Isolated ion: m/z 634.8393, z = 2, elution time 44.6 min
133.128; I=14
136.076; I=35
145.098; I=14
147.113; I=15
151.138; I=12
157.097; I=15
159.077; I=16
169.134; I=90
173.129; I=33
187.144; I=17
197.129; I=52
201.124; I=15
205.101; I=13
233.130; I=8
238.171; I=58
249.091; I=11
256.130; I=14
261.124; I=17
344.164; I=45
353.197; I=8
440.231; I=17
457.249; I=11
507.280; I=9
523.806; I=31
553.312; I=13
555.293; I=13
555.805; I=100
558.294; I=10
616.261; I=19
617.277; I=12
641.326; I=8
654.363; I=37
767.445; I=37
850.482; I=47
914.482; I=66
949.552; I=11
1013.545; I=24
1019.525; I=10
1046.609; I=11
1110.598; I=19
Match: SAPVM(+15.99)LTLSDSK(+4.03) (prob. 99%)
PTMs: oxidation on M5 and a SILAC label on K12 | Formula: C53H89[2H]4N13O20S | Theoretical neutral mass: 1267.6632 Da | Precursor mass error: +0.7 ppm | Explained intensity: 79% | Protein match: Retinoblastoma-binding protein 5 (RBBP5, Q15291) | Residues: 130-141 | Species: Homo sapiens | Residues the ladder does not order: S1-A2
Fragment annotation: y1-H2O 133.128; y1 151.138; b2 159.077; int(PV-CO) 169.134; int(LS-CO) 173.129; int(PV) 197.129; int(LS) 201.124; y2 238.171; b3 256.130; int(PVM(+15.99)) 344.164; y3 353.197; y4 440.231; int(PVM(+15.99)L) 457.249; y9 2+ 507.280; y10-CH4SO 2+ 523.806; y5 553.312; y10 2+ 555.805; int(PVM(+15.99)LT) 558.294; y6 654.363; y7 767.445; y8-CH4SO 850.482; y8 914.482; y9-CH4SO 949.552; y9 1013.545; y10-CH4SO 1046.609; y10 1110.598

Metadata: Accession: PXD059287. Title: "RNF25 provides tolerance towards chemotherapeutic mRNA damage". Biological source: Homo sapiens. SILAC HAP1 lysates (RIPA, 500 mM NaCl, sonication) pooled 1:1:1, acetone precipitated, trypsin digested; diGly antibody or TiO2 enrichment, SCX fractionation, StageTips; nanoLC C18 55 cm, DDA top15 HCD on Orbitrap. Conditions of this sample: strain: HAP1; material: cells; dose: 5 µM; time: 4 hours; extract: diGly (ubiquitin remnant) peptide enrichment. Protein digestion was performed with trypsin. How were the spectra acquired? On Q Exactive Plus, using HCD.